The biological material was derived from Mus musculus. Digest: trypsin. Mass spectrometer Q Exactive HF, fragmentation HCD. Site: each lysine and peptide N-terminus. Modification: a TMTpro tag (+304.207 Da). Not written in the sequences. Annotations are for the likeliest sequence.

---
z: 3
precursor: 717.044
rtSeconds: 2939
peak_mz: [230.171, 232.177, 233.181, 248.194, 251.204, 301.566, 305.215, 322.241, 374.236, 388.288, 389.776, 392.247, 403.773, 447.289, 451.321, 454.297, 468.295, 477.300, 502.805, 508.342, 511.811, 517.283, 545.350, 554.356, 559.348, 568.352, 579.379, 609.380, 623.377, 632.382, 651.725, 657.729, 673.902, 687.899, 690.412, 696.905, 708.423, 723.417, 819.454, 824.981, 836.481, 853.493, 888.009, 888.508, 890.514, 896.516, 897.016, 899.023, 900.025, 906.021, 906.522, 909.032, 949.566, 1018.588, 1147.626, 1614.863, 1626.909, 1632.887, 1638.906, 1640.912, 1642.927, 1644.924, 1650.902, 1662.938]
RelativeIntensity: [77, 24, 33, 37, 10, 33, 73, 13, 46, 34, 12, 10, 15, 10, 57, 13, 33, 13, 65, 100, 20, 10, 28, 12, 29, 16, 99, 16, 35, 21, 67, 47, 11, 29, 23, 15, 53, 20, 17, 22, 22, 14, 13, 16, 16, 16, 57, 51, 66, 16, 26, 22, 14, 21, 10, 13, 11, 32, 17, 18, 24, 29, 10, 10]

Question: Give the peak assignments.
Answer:
whole tag: 305.22
b(2)-H3PO4++: 403.77
y(1): 451.32
b(3)-H3PO4++: 468.30
y(2): 508.34
b(3)++: 517.28
y(3): 579.38
y(4)-H2O: 690.41
y(4): 708.42
y(5)-NH3: 819.45
y(5): 836.48
y(6): 949.57
y(7)-H3PO4: 1018.59
y(8)-H3PO4: 1147.63

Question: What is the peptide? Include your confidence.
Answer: S(ph)KES(ph)LQEAGK
Confidence: high, 99%

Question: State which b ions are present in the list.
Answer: b3.

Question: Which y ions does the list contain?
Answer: y1, y2, y3, y4, y5 and y6.

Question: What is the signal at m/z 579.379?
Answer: m/z 579.379 is due to y(3), that is, the last 3 residues (AGK), charge 1+.